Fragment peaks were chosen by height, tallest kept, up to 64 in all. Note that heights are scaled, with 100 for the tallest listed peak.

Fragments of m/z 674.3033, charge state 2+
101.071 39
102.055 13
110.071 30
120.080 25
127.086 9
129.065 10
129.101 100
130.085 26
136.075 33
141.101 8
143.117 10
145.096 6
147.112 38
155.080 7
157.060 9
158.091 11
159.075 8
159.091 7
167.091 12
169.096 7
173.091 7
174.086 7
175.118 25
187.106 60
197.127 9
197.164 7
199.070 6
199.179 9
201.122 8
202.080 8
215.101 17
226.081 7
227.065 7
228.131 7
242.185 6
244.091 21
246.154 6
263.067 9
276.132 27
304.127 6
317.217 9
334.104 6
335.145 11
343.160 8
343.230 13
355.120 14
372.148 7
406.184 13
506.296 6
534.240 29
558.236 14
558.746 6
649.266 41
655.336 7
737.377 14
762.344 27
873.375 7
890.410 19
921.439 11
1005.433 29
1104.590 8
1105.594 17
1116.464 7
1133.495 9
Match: DVQDQIDQAC(+57.02)R, probability 99%
Modified residues: carbamidomethylation on C10 | Monoisotopic mass: 1346.5885 Da | Intensity explained: 36% | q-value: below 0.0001 | Taxon: Phaeodactylum tricornutum
Ion assignments: a2 (187.106), y5 (649.266), imm Q (101.071), y8 (1005.433), y4 (534.240), y6 (762.344), y1 (175.118), y7 (890.410), b2 (215.101), y3 (406.184), y2 (335.145), y1-17 (158.091), y9 (1133.495), b3 (343.160), y7-17 (873.375), y9-17 (1116.464), internal QDQ (372.148)

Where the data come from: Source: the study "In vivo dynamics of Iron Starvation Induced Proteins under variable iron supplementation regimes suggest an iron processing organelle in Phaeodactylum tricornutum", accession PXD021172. The origin of the sample is Phaeodactylum tricornutum. Digestion protease: trypsin. The mass spectrometer used for acquisition was Q Exactive Plus.